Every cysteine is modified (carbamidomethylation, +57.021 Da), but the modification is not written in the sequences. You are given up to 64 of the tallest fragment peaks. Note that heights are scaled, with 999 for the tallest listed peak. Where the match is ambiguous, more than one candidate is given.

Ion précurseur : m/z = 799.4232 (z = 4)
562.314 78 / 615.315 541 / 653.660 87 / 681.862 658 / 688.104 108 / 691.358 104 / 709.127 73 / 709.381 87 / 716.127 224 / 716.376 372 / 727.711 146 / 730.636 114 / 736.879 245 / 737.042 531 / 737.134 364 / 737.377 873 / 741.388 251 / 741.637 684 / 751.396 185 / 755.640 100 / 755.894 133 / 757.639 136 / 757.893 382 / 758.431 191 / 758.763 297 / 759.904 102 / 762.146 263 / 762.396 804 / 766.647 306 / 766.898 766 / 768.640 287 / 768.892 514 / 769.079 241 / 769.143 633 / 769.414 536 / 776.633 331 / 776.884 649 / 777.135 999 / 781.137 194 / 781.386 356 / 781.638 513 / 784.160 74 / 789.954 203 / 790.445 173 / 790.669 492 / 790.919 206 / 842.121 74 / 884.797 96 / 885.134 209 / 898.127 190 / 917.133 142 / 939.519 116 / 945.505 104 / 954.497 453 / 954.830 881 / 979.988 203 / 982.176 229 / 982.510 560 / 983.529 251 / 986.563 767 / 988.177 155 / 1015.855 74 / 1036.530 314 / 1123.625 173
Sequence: SAVREERKASDGSVPGFGQLHPRTQGITTL (0.90)
Modifications: none
Precursor error: +1.4 ppm
Matched intensity: 34%
Bond coverage: 9 of 29
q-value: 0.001
Order not shown by the fragments: S1-A2, V3-E5, E6-D11, G12-V14, P15-Q19, P22-I27, T29-L30
Matched peaks:
562.314 78 "y10^2" / 615.315 541 "b11^2" / 653.660 87 "b19^3" / 681.862 658 "unassigned" / 688.104 108 "unassigned" / 691.358 104 "b20^3" / 709.127 73 "unassigned" / 709.381 87 "unassigned" / 716.127 224 "unassigned" / 716.376 372 "y7-NH3" / 727.711 146 "unassigned" / 730.636 114 "unassigned" / 736.879 245 "b14^2" / 737.042 531 "b21^3" / 737.134 364 "unassigned" / 737.377 873 "b21^3 M+1" / 741.388 251 "unassigned" / 741.637 684 "unassigned" / 751.396 185 "unassigned" / 755.640 100 "unassigned" / 755.894 133 "unassigned" / 757.639 136 "unassigned" / 757.893 382 "unassigned" / 758.431 191 "unassigned" / 758.763 297 "unassigned" / 759.904 102 "y28^4" / 762.146 263 "unassigned" / 762.396 804 "unassigned" / 766.647 306 "unassigned" / 766.898 766 "unassigned" / 768.640 287 "unassigned" / 768.892 514 "unassigned" / 769.079 241 "unassigned" / 769.143 633 "unassigned" / 769.414 536 "unassigned" / 776.633 331 "unassigned" / 776.884 649 "b15-NH3^2" / 777.135 999 "unassigned" / 781.137 194 "unassigned" / 781.386 356 "unassigned" / 781.638 513 "unassigned" / 784.160 74 "unassigned" / 789.954 203 "unassigned" / 790.445 173 "unassigned" / 790.669 492 "unassigned" / 790.919 206 "unassigned" / 842.121 74 "unassigned" / 884.797 96 "y25^3" / 885.134 209 "y25^3 M+1" / 898.127 190 "unassigned" / 917.133 142 "unassigned" / 939.519 116 "unassigned" / 945.505 104 "unassigned" / 954.497 453 "b27^3" / 954.830 881 "b27^3 M+1" / 979.988 203 "b19^2" / 982.176 229 "unassigned" / 982.510 560 "unassigned" / 983.529 251 "y19^2" / 986.563 767 "y9" / 988.177 155 "b28^3" / 1015.855 74 "unassigned" / 1036.530 314 "b20^2" / 1123.625 173 "y10"

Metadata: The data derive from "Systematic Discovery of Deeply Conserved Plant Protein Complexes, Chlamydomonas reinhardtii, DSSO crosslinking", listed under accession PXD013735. The biological material was derived from Chlamydomonas reinhardtii. Native lysate fractionated on BioSep SEC-s-4000; fractions crosslinked with 0.5 mM DSSO for 1 h, ultrafiltered, reduced/alkylated, digested with trypsin or chymotrypsin, C18 desalted; Orbitrap Fusion Lumos, 135 min data-dependent MS2 (CID) and MS3 (HCD) crosslink method. Experimental condition: run type: fraction series; strain: UTEX 90; material: whole-cell native extract; treatment: DSSO crosslinking (0.5 mM, 1 hour); extract: size exclusion chromatography fraction of native extract; fraction: SEC fraction 15. Enzyme: chymotrypsin. Acquisition details: instrument Orbitrap Fusion Lumos, fragmentation CID.